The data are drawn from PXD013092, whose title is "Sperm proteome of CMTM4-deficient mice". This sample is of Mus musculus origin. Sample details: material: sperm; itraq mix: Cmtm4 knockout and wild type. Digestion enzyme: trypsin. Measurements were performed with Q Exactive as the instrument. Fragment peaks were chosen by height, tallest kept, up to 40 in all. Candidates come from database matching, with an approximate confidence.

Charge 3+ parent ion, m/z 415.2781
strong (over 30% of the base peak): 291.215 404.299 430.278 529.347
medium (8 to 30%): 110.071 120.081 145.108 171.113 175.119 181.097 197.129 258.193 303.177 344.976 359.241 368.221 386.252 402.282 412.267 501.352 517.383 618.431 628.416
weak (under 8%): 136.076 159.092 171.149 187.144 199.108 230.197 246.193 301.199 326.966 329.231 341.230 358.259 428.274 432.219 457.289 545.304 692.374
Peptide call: (itraq4)-ITAVPTLLK(itraq4), almost certain, 99%
PTMs: an iTRAQ 4-plex tag on the N-terminus and an iTRAQ 4-plex tag on K9; Chemical formula: C53[13C]6H106N12[15N]2O14; Bond coverage: 8 of 8; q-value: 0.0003; Source protein: Thioredoxin domain-containing protein 17 (Txndc17, Q9CQM5); Protein positions: 90-98; Organism: Mus musculus; Neutral mass: 1242.812 Da
Assigned peaks:
- 291.215: y1+
- 404.299: y2+
- 517.383: y3+
- 618.431: y4+
- 258.193: b1+
- 359.241: b2+
- 430.278: b3+
- 529.347: b4+
- 341.230: b2-H2O+
- 412.267: b3-H2O+
- 230.197: a1+
- 402.282: a3+
- 501.352: a4+
- 171.113: int(AV)
- 181.097: int(PT-H2O)
- 197.129: int(VP)
- 199.108: int(PT)
- 145.108: tag ion